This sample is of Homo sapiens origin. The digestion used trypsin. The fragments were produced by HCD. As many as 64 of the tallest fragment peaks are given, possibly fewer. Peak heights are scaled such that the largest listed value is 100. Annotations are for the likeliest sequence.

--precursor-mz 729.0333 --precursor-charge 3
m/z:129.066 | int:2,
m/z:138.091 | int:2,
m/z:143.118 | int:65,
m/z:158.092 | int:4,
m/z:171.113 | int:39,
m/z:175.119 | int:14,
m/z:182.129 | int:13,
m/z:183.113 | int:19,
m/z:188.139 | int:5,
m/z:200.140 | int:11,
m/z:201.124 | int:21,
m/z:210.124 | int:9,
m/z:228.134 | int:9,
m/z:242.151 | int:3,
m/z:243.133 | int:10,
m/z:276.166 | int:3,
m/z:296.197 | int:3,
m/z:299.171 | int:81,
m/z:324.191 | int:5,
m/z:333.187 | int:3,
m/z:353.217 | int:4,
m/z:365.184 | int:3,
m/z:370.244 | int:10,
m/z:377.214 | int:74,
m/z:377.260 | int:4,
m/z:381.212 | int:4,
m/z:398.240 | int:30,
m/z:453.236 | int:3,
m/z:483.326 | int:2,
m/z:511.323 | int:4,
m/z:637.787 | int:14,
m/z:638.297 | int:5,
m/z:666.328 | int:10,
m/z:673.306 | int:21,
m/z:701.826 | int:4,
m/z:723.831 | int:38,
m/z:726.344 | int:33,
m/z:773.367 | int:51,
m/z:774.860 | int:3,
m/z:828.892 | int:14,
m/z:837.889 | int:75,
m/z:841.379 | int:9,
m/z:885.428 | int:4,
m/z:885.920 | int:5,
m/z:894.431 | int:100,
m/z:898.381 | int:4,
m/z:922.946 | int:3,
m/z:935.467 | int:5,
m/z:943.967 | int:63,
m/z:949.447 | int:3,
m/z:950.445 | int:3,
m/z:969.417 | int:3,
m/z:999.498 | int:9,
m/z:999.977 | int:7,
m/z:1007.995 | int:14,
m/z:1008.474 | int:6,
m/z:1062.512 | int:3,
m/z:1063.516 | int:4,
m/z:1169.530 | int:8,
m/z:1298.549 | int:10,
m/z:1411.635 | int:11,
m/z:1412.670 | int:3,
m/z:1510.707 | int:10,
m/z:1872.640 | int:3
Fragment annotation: 175.119 = y1+, 276.166 = y2+, 377.214 = y3+, 726.344 = y6+, 637.787 = y10++, 673.306 = y11++, 723.831 = y12++, 773.367 = y13++, 837.889 = y14++, 894.431 = y15++, 943.967 = y16++, 1007.995 = y17++, 171.113 = b2+, 299.171 = b3+, 398.240 = b4+, 511.323 = b5+, 158.092 = y1-NH3+, 828.892 = y14-H2O++, 885.428 = y15-H2O++, 885.920 = y15-NH3++, 381.212 = b4-NH3+, 143.118 = a2+, 370.244 = a4+, 483.326 = a5+, 183.113 = internal VT-H2O, 200.140 = internal QV-CO, 201.124 = internal VT, 228.134 = internal QV, 242.151 = internal LQ, 243.133 = internal IE
Possible sequences: {"GLQVIEVTAYNRDSFDTTR": 0.99}
Modified residues: none
Calculated monoisotopic mass: 2184.0811 Da
Precursor mass error: -1.4 ppm
Bonds covered: 12 of 18
From protein: Alpha-sarcoglycan (SGCA, Q16586)
Location: 99-117
Taxon: Homo sapiens